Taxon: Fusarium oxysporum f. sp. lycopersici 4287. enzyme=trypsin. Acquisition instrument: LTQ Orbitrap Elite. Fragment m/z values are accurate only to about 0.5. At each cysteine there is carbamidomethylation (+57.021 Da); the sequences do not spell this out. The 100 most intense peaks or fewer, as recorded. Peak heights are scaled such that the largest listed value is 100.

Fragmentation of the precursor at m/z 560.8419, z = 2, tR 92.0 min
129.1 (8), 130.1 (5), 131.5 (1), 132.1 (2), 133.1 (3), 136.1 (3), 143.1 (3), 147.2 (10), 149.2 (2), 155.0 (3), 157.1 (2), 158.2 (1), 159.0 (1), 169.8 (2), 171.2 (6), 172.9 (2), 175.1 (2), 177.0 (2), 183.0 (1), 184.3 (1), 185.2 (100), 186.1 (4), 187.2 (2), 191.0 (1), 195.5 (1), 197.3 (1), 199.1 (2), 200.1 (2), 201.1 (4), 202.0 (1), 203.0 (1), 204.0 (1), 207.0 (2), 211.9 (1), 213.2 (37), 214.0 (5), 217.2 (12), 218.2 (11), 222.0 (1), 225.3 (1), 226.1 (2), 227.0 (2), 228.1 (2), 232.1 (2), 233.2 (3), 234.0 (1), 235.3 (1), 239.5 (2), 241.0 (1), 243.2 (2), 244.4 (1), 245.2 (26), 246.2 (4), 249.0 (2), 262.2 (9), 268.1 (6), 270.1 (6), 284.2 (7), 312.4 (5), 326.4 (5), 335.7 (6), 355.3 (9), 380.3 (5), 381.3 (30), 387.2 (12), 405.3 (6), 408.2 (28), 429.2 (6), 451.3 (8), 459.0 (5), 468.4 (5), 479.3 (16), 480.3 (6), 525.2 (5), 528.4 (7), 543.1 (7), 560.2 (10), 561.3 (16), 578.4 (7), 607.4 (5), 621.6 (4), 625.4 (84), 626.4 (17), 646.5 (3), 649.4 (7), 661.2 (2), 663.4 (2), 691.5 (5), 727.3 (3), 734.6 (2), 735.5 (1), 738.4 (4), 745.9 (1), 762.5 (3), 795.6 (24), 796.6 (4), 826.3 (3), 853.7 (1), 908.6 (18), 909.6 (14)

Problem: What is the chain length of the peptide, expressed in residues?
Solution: 10 residues in total.

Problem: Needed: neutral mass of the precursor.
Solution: From (m/z − 1.00728) × 2 we get 1119.669 Da.

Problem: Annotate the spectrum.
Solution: y_1 at 147.2; y_3 at 381.3; y_4 at 528.4; y_5 at 625.4; y_7 at 795.6; y_8 at 908.6; b_2 at 213.2; b_3 at 326.4; y_5-H2O at 607.4; a_2 at 185.2; a_4 at 355.3; a_5 at 468.4; Y immonium at 136.1; y_5 iso1 at 626.4; y_7 iso1 at 796.6

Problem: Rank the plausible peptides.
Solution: LVLGIPFYAK
Posterior probability: 0.99
Other possibilities: n/a

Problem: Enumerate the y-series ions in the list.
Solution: y1, y3, y4, y5, y7 and y8.